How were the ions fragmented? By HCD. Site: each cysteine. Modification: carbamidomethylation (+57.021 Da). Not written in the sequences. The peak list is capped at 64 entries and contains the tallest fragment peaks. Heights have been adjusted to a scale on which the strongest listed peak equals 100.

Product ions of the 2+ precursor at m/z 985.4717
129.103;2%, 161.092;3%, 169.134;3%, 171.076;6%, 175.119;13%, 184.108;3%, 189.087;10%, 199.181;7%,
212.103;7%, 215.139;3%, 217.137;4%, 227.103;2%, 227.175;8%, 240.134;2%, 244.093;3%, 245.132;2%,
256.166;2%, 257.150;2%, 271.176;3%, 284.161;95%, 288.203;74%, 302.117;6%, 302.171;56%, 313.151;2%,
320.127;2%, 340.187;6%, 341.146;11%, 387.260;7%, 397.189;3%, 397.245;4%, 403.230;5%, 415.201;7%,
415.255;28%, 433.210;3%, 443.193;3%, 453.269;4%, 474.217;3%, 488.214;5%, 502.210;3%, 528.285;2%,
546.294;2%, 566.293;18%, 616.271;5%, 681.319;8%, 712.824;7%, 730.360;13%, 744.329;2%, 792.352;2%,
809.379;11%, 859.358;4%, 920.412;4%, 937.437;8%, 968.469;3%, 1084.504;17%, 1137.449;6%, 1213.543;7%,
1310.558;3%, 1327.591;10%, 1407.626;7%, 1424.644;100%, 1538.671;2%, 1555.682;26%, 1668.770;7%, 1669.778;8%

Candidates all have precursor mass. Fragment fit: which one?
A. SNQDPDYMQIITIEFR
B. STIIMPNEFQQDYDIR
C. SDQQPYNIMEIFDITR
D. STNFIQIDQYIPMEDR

Selected: B, STIIMPNEFQQDYDIR. Ion types: b and y; matched: 1 for A, 18 for B, 1 for C and 2 for D.

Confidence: 0.99
Annotated peaks: y11 = 1424.644; b3-H2O = 284.161; y2 = 288.203; b3 = 302.171; b4 = 415.255; y12 = 1555.682; y4 = 566.293; y8 = 1084.504; y1 = 175.119; PNE internal = 341.146; y6 = 809.379; y10 = 1327.591; b2 = 189.087; y7 = 937.437; y13 M+1 = 1669.778; II internal = 227.175; y5 = 681.319; PN internal = 212.103; y11^2 = 712.824; II-CO internal = 199.181; y11-NH3 = 1407.626; a4 = 387.260; y9 = 1213.543; y13 = 1668.770; b2-H2O = 171.076; PNEF internal = 488.214; PNEFQ internal = 616.271; y3 = 403.230; y7-NH3 = 920.412; b4-H2O = 397.245; IM-CO internal = 217.137; NE internal = 244.093; a2 = 161.092; TI internal = 215.139; y2-NH3 = 271.176; PN-CO internal = 184.108; y10-NH3 = 1310.558; b5-H2O = 528.285; y12-NH3 = 1538.671; IM internal = 245.132; b5 = 546.294; PNEFQQ internal = 744.329; y6-NH3 = 792.352